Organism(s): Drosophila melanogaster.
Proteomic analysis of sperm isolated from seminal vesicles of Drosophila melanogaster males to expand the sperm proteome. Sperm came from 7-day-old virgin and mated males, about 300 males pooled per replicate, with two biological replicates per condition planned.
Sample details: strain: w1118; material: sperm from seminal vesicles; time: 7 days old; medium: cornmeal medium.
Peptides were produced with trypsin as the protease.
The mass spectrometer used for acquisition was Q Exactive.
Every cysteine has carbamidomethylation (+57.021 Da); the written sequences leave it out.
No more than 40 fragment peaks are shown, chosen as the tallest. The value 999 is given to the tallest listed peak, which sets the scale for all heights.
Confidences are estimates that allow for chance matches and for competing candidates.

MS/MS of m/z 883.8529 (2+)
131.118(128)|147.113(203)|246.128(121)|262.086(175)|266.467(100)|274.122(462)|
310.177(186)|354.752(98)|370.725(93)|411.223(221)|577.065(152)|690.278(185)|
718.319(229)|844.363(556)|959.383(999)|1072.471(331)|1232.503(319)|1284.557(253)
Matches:
1. ICNM[Oxidation]CIDCCLTYK | 99%
Mods: oxidation on M4 | Monoisotopic mass: 1765.6966 Da | Precursor mass error: -3.0 ppm | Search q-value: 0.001 | Precursor neutral mass: 1765.691 Da | Order not shown by the fragments: I1-C2, C8-L10
Assignments: 147.113 y1, 246.128 a2, 262.086 internal NM[Oxidation], 274.122 b2, 310.177 y2, 411.223 y3, 690.278 y10^2+, 844.363 y6, 959.383 y7, 1072.471 y8, 1232.503 y9